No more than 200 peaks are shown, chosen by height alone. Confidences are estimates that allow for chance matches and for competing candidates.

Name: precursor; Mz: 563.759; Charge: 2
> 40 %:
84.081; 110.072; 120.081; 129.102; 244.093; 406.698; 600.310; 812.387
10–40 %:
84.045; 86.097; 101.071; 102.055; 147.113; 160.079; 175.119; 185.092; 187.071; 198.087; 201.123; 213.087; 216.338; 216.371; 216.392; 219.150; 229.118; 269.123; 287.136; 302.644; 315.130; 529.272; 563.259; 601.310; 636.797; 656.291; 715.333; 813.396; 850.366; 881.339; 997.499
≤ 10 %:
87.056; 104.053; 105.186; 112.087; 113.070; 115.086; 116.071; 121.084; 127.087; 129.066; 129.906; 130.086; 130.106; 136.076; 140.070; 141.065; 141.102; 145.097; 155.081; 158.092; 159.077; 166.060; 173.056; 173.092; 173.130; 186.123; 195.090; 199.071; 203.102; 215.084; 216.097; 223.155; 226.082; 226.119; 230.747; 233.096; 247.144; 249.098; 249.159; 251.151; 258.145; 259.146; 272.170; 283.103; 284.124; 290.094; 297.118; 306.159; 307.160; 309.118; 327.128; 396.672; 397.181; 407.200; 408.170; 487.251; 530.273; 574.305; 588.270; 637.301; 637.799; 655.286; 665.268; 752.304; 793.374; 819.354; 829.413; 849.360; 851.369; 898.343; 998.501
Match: ADGAPDAPQER
How sure: 99%
PTMs: none
Chemical formula: C45H71N15O19
Theoretical neutral mass: 1125.5051 Da
Explained intensity: 39%
From protein: 60S ribosomal protein L7a (EmuJ_000887400, A0A068YD67)
Residues: 153-163
Organism: Echinococcus multilocularis
Precursor neutral mass: 1125.503 Da
Order not fixed by the main ion series: A1-D2, P8-E10
Annotated peaks:
84.045,imm(E-H2O)
101.071,imm(Q)
102.055,imm(E)
112.087,imm(R-NH3)
158.092,y1-NH3
159.077,a2
175.119,y1
187.071,b2
216.097,a3
226.082,b3-H2O
226.119,int(GAP)
244.093,b3
284.124,int(APD)
287.136,y2-NH3
297.118,b4-H2O
315.130,b4
406.698,y7 2+
407.200,y7 2+ isotope
529.272,y4
530.273,y4 isotope
600.310,y5
601.310,y5 isotope
715.333,y6
812.387,y7
813.396,y7 isotope

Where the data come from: The sample comes from Echinococcus multilocularis. Conditions of this sample: material: metacestode vesicle tissue; method: nanoLC C18, Q Exactive, data-dependent label-free. Digestion of the proteins employed trypsin. The experiment used HCD for fragmentation.